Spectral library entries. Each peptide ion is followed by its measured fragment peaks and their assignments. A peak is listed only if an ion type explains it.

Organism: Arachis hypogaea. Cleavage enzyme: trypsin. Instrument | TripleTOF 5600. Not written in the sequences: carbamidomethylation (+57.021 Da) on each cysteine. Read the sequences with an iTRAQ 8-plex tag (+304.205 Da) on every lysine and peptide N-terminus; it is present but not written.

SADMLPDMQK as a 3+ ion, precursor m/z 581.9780
* (392.243, 9) <b1>
* (445.265, 7) <b2-H2O>
* (451.311, 43) <y1>
* (463.281, 7) <b2>
* (560.291, 6) <b3-H2O>
* (562.348, 14) <y2-NH3>
* (578.311, 100) <b3>
* (579.386, 7) <y2>
* (709.350, 48) <b4>
* (710.428, 5) <y3>
* (822.445, 30) <b5>
* (825.450, 11) <y4>
* (922.500, 10) <y5>
Estimated confidence: 0.99

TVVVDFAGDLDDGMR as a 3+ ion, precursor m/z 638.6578
* (158.090, 11) <y1-NH3>
* (175.116, 26) <y1>
* (199.143, 9) <int VV>
* (288.081, 9) <int DDG>
* (363.183, 75) <y3>
* (406.259, 48) <b1>
* (477.336, 19) <a2>
* (478.205, 21) <y4>
* (487.316, 19) <b2-H2O>
* (505.329, 100) <b2>
* (576.399, 9) <a3>
* (593.242, 25) <y5>
* (604.397, 42) <b3>
* (818.490, 57) <b5>
* (821.354, 14) <y7>
* (878.381, 43) <y8>
* (1096.453, 9) <y10>
* (1211.510, 15) <y11>
Estimated confidence: 0.99

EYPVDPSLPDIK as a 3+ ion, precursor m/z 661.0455
* (136.077, 36) <immonium Y>
* (305.209, 49) <tag ion>
* (434.255, 42) <b1>
* (451.317, 100) <y1>
* (564.396, 36) <y2>
* (597.313, 33) <b2>
* (679.429, 24) <y3>
* (776.471, 38) <y4>
* (908.458, 28) <b5>
Estimated confidence: 0.99

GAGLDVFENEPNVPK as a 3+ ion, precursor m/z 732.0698
* (305.210, 43) <tag ion>
* (362.238, 24) <b1>
* (433.272, 13) <b2>
* (451.317, 75) <y1>
* (548.369, 18) <y2>
* (603.366, 15) <b4>
* (718.398, 100) <b5>
* (817.456, 44) <b6>
* (858.537, 13) <y5>
* (1093.583, 24) <b8>
* (1207.645, 15) <b9>
* (1336.672, 16) <b10>
Estimated confidence: 0.99